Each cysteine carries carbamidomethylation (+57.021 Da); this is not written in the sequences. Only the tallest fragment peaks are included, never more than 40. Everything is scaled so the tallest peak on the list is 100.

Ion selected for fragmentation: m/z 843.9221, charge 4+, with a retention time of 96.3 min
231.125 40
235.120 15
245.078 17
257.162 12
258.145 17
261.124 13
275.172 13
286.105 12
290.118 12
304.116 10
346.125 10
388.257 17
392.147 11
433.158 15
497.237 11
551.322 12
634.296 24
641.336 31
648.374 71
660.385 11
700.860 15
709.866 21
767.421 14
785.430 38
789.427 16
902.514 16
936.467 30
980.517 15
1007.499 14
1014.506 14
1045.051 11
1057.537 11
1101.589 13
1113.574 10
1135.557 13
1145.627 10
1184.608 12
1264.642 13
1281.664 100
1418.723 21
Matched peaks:
275.17,y2 +QK
388.26,y3 +L
551.32,y4 +Y
648.37,y5 +P
785.43,y6 +H
1014.51,y8 +ND
1113.57,y9 +V
1184.61,y10 +A
1281.66,y11 +P
641.34,y11 2+
1418.72,y12 +H
709.87,y12 2+
1057.54,y27 3+
290.12,b3 +AMS
257.16,y2-H2O
258.15,y2-NH3
1264.64,y11-NH3
700.86,y12-H2O 2+
634.30,b11-H2O 2+
235.12,internal HP
245.08,internal DE
261.12,internal PY
286.11,internal STD-H2O
304.12,internal STD
346.13,internal TDE
392.15,internal DEF
433.16,internal STDE
497.24,internal PAVND
Putative peptide: AMSTDEFFDKLEAEVLKHPAVNDHPYLQK
Probability: 0.90
Formula: C152H230N38O47S
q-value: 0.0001
Protein: Putative PQQ biosynthesis protein C (pqqC, Q1PYI1)
Location: 2-30
Order not shown by the fragments: A1-M2, T4-K17, N22-D23, Q28-K29

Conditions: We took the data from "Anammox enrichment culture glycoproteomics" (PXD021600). Organisms in this study: Candidatus Kuenenia stuttgartensis and Candidatus Brocadia sapporoensis. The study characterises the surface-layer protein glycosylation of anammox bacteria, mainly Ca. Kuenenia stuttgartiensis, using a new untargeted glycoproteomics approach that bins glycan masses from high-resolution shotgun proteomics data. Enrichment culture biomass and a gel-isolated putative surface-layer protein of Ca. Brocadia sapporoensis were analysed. The sample: material: enrichment culture biomass. enzyme=trypsin. The peptide ions were fragmented by HCD; the mass spectrometer was Q Exactive.